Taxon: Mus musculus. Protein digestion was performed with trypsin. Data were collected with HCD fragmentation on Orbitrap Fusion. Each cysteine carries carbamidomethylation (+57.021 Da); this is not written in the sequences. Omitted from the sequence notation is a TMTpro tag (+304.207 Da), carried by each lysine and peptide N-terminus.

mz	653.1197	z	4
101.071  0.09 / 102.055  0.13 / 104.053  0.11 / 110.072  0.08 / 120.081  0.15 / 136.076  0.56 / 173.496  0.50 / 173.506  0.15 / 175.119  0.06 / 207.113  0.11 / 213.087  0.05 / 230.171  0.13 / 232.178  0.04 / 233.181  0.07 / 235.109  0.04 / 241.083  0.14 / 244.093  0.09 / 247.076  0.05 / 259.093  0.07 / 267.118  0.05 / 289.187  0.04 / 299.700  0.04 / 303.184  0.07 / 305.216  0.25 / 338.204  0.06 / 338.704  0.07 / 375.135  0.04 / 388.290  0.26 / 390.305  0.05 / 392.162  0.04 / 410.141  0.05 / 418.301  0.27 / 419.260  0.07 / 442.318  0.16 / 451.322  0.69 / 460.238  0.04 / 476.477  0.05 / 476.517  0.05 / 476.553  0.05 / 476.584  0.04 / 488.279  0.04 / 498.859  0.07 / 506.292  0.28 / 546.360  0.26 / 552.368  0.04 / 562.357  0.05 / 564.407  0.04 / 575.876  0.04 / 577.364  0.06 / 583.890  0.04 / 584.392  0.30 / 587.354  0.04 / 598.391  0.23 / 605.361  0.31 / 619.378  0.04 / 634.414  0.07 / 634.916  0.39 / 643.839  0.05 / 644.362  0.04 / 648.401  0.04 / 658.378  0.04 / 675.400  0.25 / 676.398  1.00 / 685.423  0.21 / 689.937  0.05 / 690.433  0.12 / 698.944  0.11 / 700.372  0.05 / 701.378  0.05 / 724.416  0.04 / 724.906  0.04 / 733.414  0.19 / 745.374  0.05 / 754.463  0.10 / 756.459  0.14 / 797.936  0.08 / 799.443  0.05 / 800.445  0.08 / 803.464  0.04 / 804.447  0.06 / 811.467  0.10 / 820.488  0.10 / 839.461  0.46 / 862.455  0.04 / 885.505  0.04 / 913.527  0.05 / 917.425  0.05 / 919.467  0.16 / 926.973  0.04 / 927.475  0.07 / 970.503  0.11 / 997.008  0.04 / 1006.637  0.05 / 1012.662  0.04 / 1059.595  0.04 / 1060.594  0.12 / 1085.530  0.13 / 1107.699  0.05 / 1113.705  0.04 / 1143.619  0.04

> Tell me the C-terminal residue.
K, that is, lysine.

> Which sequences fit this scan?
NSVAYMDQQTGNLKK, probability 99%

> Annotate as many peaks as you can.
- 101.071: imm(Q)
- 104.053: imm(M)
- 136.076: imm(Y)
- 207.113: int AY-CO
- 235.109: int AY
- 244.093: int DQ
- 247.076: int MD
- 305.216: cleaved tag
- 375.135: int MDQ
- 410.141: int YMD
- 419.260: b1+
- 442.318: y2++
- 451.322: y1+
- 488.279: b2-H2O+
- 498.859: y3++
- 506.292: b2+
- 575.876: y5-NH3++
- 577.364: a3+
- 584.392: y5++
- 587.354: b3-H2O+
- 605.361: b3+
- 634.916: y6++
- 648.401: a4+
- 676.398: b4+
- 689.937: y7-H2O++
- 690.433: y7-NH3++
- 698.944: y7++
- 754.463: y8-NH3++
- 811.467: a5+
- 820.488: y9++
- 839.461: b5+
- 970.503: b6+
- 1085.530: b7+

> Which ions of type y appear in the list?
y1, y2, y3, y5, y6, y7 and y9.

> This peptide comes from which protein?
Collagen alpha-1(I) chain (Col1a1, P11087), residues 1361 to 1375.